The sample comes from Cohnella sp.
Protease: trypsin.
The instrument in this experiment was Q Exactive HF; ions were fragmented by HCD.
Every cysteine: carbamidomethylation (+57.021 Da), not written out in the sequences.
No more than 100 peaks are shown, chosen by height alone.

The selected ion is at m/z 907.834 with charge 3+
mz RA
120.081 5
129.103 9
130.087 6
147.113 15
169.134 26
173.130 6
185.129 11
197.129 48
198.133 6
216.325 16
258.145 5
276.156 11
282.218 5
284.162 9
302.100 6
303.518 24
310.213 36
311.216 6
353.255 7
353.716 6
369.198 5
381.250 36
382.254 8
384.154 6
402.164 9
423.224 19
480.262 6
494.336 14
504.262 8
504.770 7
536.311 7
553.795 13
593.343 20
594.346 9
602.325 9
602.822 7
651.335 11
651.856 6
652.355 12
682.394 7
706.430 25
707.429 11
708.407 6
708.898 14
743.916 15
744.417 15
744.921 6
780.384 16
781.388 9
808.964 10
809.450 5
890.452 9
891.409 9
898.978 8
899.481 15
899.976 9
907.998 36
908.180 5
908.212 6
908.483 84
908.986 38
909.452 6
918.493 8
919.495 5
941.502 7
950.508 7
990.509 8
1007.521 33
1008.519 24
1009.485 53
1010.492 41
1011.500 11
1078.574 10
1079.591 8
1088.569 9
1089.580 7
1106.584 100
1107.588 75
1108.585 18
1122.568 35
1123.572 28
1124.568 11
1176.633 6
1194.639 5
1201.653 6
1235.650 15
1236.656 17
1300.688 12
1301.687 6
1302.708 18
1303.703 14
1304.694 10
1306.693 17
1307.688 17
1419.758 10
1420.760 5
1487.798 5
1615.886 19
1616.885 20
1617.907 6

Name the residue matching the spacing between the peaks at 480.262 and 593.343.
A difference of 113.081 is observed; it matches leucine or isoleucine (L/I), residue mass 113.084.

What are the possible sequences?
HGTLALIEDGVPVIALLTQEDLFEK, probability 99%

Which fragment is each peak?
1106.58 (b11+); 1107.59 (b11+ M+1); 1009.49 (y8+); 197.13 (int(VP)); 1010.49 (y8+ M+1); 310.21 (int(PVI)); 381.25 (int(PVIA)); 1122.57 (y9+); 1007.52 (b10+); 1123.57 (y9+ M+1); 169.13 (int(VP-CO)); 706.43 (b7+); 1008.52 (b10+ M+1); 593.34 (b6+); 1616.89 (y14+ M+1); 423.22 (y3+); 1615.89 (y14+); 1302.71 (b13+); 1108.59 (b11+ M+2); 1307.69 (y11+ M+1); 1306.69 (y11+); 1236.66 (y10+ M+1); 780.38 (y6+); 147.11 (y1+); 744.42 (b15++ M+1); 743.92 (b15++); 1235.65 (y10+); 494.34 (int(PVIAL)); 1303.70 (b13+ M+1); 553.80 (b11++); 185.13 (int(LA)); 707.43 (b7+ M+1); 276.16 (y2+); 651.34 (y5+); 1011.50 (y8+ M+2); 1124.57 (y9+ M+2); 1419.76 (y12+); 781.39 (y6+ M+1); 129.10 (y1-H2O+); 1088.57 (b11-H2O+); 891.41 (y7-NH3+); 602.33 (b12++); 594.35 (b6+ M+1); 504.26 (b10++); 382.25 (int(PVIA) M+1); 602.82 (b12++ M+1); 536.31 (y4+); 950.51 (b9+); 1089.58 (b11-H2O+ M+1); 651.86 (b13++); 353.72 (b7++); 198.13 (int(VP) M+1); 130.09 (y1-NH3+); 302.10 (int(EDG)); 744.92 (b15++ M+2); 480.26 (b5+); 311.22 (int(PVI) M+1); 708.41 (b14++); 809.45 (y22+++); 1420.76 (y12+ M+1); 258.15 (y2-H2O+); 120.08 (imm. F)